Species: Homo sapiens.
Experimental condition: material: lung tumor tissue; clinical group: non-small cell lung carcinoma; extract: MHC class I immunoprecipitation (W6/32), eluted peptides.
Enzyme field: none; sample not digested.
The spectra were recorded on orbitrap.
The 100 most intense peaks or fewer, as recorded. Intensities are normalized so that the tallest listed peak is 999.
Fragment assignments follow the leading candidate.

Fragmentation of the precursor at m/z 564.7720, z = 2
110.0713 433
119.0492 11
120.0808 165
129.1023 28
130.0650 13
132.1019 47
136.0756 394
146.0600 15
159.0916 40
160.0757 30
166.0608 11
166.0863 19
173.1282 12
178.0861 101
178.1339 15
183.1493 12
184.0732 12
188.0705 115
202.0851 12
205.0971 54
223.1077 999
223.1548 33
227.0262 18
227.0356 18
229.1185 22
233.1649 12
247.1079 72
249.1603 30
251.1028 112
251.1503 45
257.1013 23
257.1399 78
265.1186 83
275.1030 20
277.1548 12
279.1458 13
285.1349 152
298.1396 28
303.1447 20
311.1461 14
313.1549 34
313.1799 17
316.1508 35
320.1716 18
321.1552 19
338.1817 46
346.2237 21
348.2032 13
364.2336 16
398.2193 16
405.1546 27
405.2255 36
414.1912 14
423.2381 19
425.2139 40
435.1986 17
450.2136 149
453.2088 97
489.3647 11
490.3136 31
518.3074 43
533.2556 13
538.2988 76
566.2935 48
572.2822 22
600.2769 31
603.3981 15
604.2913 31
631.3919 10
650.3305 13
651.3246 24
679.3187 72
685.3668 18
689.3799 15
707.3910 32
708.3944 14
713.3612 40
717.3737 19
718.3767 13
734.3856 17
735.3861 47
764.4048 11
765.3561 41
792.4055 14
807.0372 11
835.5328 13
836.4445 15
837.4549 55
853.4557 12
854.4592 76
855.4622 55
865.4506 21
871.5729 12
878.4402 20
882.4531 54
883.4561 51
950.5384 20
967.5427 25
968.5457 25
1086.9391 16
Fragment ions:
mz,ion
166.0863,y1+ +F
313.1549,y2+ +F
450.2136,y3+ +H
650.3305,y5+ +SI
765.3561,y6+ +D
878.4402,y7+ +L
251.1028,b2+ +SY
223.1077,a2+
223.1548,int(IH-CO)
229.1185,int(LD)
249.1603,int(YL-CO)
251.1503,int(IH)
257.1399,int(HF-CO)
277.1548,int(YL)
285.1349,int(HF)
298.1396,int(LDS-H2O)
316.1508,int(LDS)
320.1716,int(SIH-H2O)
338.1817,int(SIH)
398.2193,int(IHF)
453.2088,int(DSIH)
110.0713,H immonium
120.0808,F immonium
136.0756,Y immonium
Hits:
1) SYLDSIHFF	99%
Mods: none; Mass error: +0.6 ppm; Matched intensity: 58%; Organism: Homo sapiens; Precursor neutral mass: 1127.529 Da